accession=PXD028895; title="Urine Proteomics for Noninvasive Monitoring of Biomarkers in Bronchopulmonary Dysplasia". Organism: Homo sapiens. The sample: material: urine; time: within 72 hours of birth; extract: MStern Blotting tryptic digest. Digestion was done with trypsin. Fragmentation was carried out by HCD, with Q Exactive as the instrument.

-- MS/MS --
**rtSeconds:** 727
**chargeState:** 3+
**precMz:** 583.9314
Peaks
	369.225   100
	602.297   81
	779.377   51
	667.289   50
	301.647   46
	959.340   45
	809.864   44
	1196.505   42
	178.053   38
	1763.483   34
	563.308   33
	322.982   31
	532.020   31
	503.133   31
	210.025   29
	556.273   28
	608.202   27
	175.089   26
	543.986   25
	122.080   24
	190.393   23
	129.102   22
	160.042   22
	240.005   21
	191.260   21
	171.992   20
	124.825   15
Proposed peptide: MATLHC(+57.02)QESEGHPRP [90%]
Modifications: carbamidomethylation on C6 | Calculated monoisotopic mass: 1748.7723 Da | Precursor error: +0.1 ppm | Explained intensity: 36% | Source protein: Junctional adhesion molecule C (JAM3, Q9BX67) | Protein's organism: Homo sapiens | Stretches of unproven order: A2-L4, C6-E8, S9-E10, G11-H12, P13-P15
Ion assignments: 175.089 = a2; 369.225 = y3; 563.308 = y5; 667.289 = y11++; 779.377 = y7; 809.864 = y14++; 1196.505 = y10